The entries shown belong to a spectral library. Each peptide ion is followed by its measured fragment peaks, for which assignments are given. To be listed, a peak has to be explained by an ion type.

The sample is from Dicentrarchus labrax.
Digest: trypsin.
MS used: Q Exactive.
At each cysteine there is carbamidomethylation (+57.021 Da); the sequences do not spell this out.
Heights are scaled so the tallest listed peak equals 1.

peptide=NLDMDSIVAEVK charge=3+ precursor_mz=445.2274
545.3293  1.00 y5
246.1812  0.72 y2
200.1393  0.62 a2
300.1553  0.52 int. VAE
228.1343  0.48 b2
147.1128  0.44 y1
343.1611  0.34 b3
129.1023  0.32 y1-H2O
357.2130  0.26 y3-H2O
104.0533  0.22 imm. M
130.0864  0.18 y1-NH3
375.2238  0.13 y3
211.1078  0.12 b2-NH3
676.2601  0.12 b6
658.2504  0.09 b6-H2O
273.1676  0.09 y5++
228.1705  0.09 y2-H2O
589.2280  0.09 b5
371.2280  0.08 int. SIVA
399.2238  0.08 int. VAEV
658.4133  0.07 y6
745.4443  0.06 y7
449.1332  0.05 int. DMDS
572.2030  0.05 b5-NH3
457.1757  0.05 b4-NH3
659.2357  0.05 b6-NH3
102.0554  0.05 imm. E
474.2008  0.04 b4
362.1009  0.04 int. DMD
Confidence: 0.99

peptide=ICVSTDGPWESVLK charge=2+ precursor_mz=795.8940
274.1219  1.00 b2
1218.5988  0.55 y11
915.4922  0.52 y8
1317.6736  0.35 y12
232.1114  0.35 int. CV-CO
129.1023  0.27 y1-H2O
446.2976  0.22 y4
1030.5264  0.21 y9
246.1271  0.20 a2
147.1128  0.20 y1
373.1905  0.19 b3
1131.5682  0.18 y10
260.1971  0.14 y2
858.4738  0.14 y7
130.0863  0.13 y1-NH3
159.0916  0.11 imm. W
133.0433  0.11 imm. C(cam)
413.1811  0.09 int. PWE
260.1064  0.09 int. CV
329.1271  0.09 int. CVS-H2O
347.1386  0.08 int. CVS
169.0976  0.08 int. VS-H2O
187.1079  0.06 int. VS
1200.5897  0.06 y11-H2O
Confidence: 0.99

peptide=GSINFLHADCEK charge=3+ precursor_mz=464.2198
110.0716  1.00 imm. H
759.3082  0.86 y6
129.1023  0.83 y1-H2O
622.2495  0.74 y5
234.1236  0.65 int. NF-CO
120.0810  0.65 imm. F
173.1285  0.54 int. SI-CO
380.1577  0.45 y6++
117.0661  0.39 a2
228.1342  0.34 int. IN
145.0608  0.32 b2
872.3922  0.31 y7
262.1184  0.30 int. NF
147.1128  0.28 y1
567.2552  0.26 y9++
551.2119  0.26 y4
436.1858  0.26 y3
469.2556  0.25 int. FLHA
375.2022  0.24 int. INF
130.0863  0.22 y1-NH3
240.1339  0.16 b3-H2O
558.7424  0.15 y9-NH3++
183.1128  0.15 int. SI-H2O
251.1502  0.12 int. LH
436.6992  0.12 y7++
510.2340  0.11 y8++
258.1447  0.09 b3
200.1393  0.09 int. IN-CO
324.1301  0.08 int. HAD
201.1232  0.08 int. SI
741.2972  0.08 y6-H2O
Confidence: 0.99

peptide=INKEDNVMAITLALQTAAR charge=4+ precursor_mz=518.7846
418.2405  1.00 y4
546.2990  0.93 y5
659.3837  0.50 y6
730.4199  0.45 y7
175.1189  0.40 y1
317.1933  0.31 y3
529.2730  0.30 y5-NH3
157.1334  0.28 int. AI-CO
1015.4883  0.27 b9
813.4083  0.26 b7
528.2888  0.25 y5-H2O
944.5528  0.21 y9
187.1442  0.21 int. IT-CO
185.1284  0.21 int. AI
268.1657  0.20 int. AIT-H2O
843.5023  0.19 y8
246.1554  0.17 y2
714.3427  0.17 b6
203.0849  0.16 int. MA
158.0921  0.14 y1-NH3
641.3704  0.13 y6-H2O
1211.6077  0.13 b11-H2O
712.4055  0.13 y7-H2O
215.1387  0.12 int. IT
264.6485  0.12 y5-H2O++
229.1292  0.12 y2-NH3
286.1764  0.11 int. AIT
228.1338  0.11 b2
173.0918  0.11 int. TA
606.8065  0.10 b11-H2O++ isotope
926.5457  0.10 y9-H2O
796.3801  0.10 b7-NH3
606.3059  0.08 b11-H2O++
401.2146  0.08 y4-NH3
Confidence: 0.99

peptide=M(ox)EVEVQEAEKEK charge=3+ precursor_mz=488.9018
129.1028  1.00 y1-H2O
102.0558  0.52 imm. E
733.3704  0.49 y6
101.0717  0.42 imm. Q
604.3314  0.42 y5
147.1132  0.38 y1
844.4036  0.34 y7-NH3
130.0867  0.31 y1-NH3
277.0860  0.31 b2
441.1984  0.29 b4-CH4SO
533.2935  0.28 y4
249.0909  0.27 a2
861.4337  0.26 y7
312.1564  0.25 b3-CH4SO
376.1544  0.24 b3
505.1972  0.24 b4
540.2669  0.21 b5-CH4SO
276.1566  0.19 y2
404.2524  0.19 y3
258.1456  0.18 y2-H2O
259.0747  0.17 b2-H2O
386.2383  0.13 y3-H2O
422.2137  0.12 y7-H2O++
Confidence: 0.99